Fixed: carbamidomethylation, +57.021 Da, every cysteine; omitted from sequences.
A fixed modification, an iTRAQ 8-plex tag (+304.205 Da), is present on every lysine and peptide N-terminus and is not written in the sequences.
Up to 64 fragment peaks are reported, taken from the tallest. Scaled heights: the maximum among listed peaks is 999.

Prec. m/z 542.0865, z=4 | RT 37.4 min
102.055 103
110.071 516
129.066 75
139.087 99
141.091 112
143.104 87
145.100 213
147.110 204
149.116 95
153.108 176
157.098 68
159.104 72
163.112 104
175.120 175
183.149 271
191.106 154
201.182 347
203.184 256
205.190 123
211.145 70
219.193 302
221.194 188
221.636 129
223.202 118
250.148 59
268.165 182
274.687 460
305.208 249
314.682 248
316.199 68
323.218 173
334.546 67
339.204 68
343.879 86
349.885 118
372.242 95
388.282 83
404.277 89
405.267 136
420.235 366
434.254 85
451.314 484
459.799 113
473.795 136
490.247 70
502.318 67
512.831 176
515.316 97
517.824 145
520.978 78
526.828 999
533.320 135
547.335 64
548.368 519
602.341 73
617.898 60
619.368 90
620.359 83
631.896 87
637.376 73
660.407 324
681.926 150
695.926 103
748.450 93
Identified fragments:
y1	451.31
y2	548.37
y2(2+)	274.69
b1	420.24
b2	533.32
b3	620.36
b4(2+)	526.83
b6(2+)	631.90
b7(2+)	660.41
b8(2+)	695.93
b2-18	515.32
b3-18	602.34
b4-18(2+)	517.82
internal-PIG	268.17
whole tag	305.21
Rank 1: DLSKPIGALNPK
Confidence: 99%
Close rivals: none close
Modified residues: only the fixed ones | Elemental formula: C77[13C]21H169N24[15N]3O26 | Intensity explained: 39% | Bond coverage: 9 of 11 | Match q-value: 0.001 | Residues whose order the peaks leave open: P5-I6, L9-N10

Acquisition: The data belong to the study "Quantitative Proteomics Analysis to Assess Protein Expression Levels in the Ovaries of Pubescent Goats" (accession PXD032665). Biological source: Capra hircus. Sample conditions: strain: Anhui white goat; material: ovary; itraq mix: prepubertal and pubertal ovaries. The sample was digested using trypsin. Tandem mass spectra were obtained on Q Exactive HF.